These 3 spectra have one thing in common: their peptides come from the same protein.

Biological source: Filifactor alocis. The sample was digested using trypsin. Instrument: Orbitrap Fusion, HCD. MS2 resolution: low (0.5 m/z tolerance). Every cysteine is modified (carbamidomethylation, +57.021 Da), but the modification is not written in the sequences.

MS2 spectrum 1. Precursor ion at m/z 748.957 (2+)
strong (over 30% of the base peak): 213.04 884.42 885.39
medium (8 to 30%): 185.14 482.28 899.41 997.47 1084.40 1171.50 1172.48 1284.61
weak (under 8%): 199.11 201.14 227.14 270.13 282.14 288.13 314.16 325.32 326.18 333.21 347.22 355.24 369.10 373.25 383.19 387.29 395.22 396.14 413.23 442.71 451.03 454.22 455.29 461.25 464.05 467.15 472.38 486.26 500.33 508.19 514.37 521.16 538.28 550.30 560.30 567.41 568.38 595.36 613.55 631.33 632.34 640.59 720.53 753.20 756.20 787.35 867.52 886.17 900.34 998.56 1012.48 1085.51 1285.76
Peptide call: VLLSSLPGVAVNSIK
P(correct): 99%
Peak labels: 185.14 is a2 | 213.04 is b2 | 326.18 is b3 | 347.22 is y3 | 395.22 is b4-H2O | 413.23 is b4 | 442.71 is y9++ | 461.25 is y4 | 482.28 is b5-H2O | 500.33 is b5 | 560.30 is y5 | 595.36 is b6-H2O | 631.33 is y6 | 632.34 is y6 iso1 | 787.35 is y8 | 884.42 is y9 | 885.39 is y9 iso1 | 997.47 is y10 | 998.56 is y10 iso1 | 1084.40 is y11 | 1085.51 is y11 iso1 | 1171.50 is y12 | 1172.48 is y12 iso1 | 1284.61 is y13 | 1285.76 is y13 iso1

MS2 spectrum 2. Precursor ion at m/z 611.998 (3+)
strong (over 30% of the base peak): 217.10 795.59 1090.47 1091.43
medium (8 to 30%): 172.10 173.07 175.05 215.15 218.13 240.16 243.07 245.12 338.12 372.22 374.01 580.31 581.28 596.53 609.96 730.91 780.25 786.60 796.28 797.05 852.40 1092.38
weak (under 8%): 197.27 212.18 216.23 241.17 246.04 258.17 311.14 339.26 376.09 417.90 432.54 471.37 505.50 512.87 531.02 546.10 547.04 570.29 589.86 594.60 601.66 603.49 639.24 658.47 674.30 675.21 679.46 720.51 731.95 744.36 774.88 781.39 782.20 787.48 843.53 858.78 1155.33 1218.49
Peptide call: MIEIEKPNVTVLEYR
P(correct): 99%
Peak labels: 175.05 is y1 | 217.10 is a2 | 245.12 is b2 | 338.12 is y2 | 374.01 is b3 | 580.31 is y4 | 609.96 is y10++ | 674.30 is y11++ | 679.46 is y5 | 730.91 is y12++ | 744.36 is b6 | 780.25 is y6 | 781.39 is y6 iso1 | 786.60 is y13-H2O++ | 795.59 is y13++ | 852.40 is y14++ | 1090.47 is y9 | 1091.43 is y9 iso1 | 1218.49 is y10

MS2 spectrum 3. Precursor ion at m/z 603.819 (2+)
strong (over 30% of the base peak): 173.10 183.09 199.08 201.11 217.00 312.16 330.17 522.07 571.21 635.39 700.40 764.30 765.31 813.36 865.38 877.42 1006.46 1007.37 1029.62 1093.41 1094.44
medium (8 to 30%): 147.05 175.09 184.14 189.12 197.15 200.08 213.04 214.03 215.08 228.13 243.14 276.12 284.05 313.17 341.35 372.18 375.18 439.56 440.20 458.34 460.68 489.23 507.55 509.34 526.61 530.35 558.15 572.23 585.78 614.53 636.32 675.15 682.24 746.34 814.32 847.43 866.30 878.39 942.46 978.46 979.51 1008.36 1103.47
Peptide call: LSEIELM[Oxidation]VEK
P(correct): 99%
Peak labels: 147.05 is y1 | 173.10 is a2 | 183.09 is b2-H2O | 201.11 is b2 | 276.12 is y2 | 312.16 is b3-H2O | 330.17 is b3 | 375.18 is y3 | 522.07 is y4 | 635.39 is y5 | 636.32 is y5 iso1 | 746.34 is y6-H2O | 764.30 is y6 | 765.31 is y6 iso1 | 877.42 is y7 | 878.39 is y7 iso1 | 1006.46 is y8 | 1007.37 is y8 iso1 | 1093.41 is y9

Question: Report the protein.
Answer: DNA-directed RNA polymerase subunit alpha (rpoA, D6GQ45).

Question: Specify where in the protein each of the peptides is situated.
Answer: MIEIEKPNVTVLEYR (1-15), VLLSSLPGVAVNSIK (41-55), LSEIELMVEK (231-240).

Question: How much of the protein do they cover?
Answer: Covered residues: 40/315 (13%).